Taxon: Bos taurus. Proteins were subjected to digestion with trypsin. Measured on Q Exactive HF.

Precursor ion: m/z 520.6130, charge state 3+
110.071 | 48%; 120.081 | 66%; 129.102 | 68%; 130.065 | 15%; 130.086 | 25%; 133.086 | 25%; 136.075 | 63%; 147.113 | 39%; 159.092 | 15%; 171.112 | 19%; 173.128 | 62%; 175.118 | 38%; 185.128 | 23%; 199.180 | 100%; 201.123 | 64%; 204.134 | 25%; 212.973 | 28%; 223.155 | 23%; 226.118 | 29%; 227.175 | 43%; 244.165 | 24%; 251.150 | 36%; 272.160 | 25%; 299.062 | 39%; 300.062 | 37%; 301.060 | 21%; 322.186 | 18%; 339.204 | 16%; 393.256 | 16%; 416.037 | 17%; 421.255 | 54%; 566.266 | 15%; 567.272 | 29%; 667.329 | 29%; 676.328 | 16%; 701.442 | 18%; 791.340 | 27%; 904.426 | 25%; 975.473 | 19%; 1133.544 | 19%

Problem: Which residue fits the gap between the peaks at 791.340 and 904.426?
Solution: Spacing 113.086 -> leucine or isoleucine (L/I), residue mass 113.084.

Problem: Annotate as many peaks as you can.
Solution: 147.113: y1 +K; 204.134: y2 +G; 676.328: y6; 791.340: y7 +D; 904.426: y8 +L; 975.473: y9 +A; 1133.544: y11 +AS; 567.272: y11^2+; 667.329: y13^2+ +SL; 227.175: b2 +LL; 129.102: y1-H2O; 130.086: y1-NH3; 199.180: a2; 272.160: SLA internal

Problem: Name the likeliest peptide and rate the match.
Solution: {"LLSLASALDDNKDGK": 0.99}

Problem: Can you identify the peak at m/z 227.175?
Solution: The signal at m/z 227.175 is annotated b2: the first 2 residues (LL), charge 1+.

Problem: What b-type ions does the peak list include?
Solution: b2.

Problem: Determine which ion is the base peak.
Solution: The annotation at m/z 199.180 is a2, which stands for the first 2 residues (LL), charge 1+, minus CO.